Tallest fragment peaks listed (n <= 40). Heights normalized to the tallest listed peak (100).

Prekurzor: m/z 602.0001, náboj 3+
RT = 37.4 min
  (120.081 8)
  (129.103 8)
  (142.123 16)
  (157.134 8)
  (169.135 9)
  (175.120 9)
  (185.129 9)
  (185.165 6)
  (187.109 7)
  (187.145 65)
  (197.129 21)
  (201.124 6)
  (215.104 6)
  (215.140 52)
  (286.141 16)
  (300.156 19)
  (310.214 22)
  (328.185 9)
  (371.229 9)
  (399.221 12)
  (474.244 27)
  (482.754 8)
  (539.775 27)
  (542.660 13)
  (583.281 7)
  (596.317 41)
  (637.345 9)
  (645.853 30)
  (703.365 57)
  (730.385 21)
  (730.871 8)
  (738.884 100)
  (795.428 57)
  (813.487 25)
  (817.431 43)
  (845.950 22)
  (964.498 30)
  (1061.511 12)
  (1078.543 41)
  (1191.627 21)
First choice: LTIADVLNFSQKGNGAR - almost certain, 99%
Modifications: none
Share of listed intensity explained: 85%
Bond coverage: 11 of 16
What each peak is: 738.884 y14^2+, 187.145 a2, 795.428 y15^2+, 703.365 y13^2+, 215.140 b2, 817.431 y8, 596.317 y11^2+, 1078.543 y10, 964.498 y9, 645.853 y12^2+, 474.244 y5, 539.775 y10^2+, 310.214 b3-18, 845.950 y16^2+, 1191.627 y11, 197.129 b2-18, 300.156 internal-IAD, 286.141 internal-ADV, 1061.511 y10-17, 175.120 y1, 637.345 y12-17^2+, 328.185 internal-DVL, 185.129 internal-IA, 120.081 immonium F, 157.134 internal-IA-28, 482.754 y9^2+, 187.109 internal-DV-28, 215.104 internal-DV

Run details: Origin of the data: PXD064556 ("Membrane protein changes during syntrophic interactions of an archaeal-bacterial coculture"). Organisms in this study: Nitratidesulfovibrio vulgaris str. Hildenborough and Methanococcus maripaludis S2. Sample details: material: whole cells; medium: CCMA medium, anaerobic, 37 °C; time: stationary phase. Cleaved with trypsin. The mass spectrometer used was Orbitrap Exploris 480, with HCD as the fragmentation method.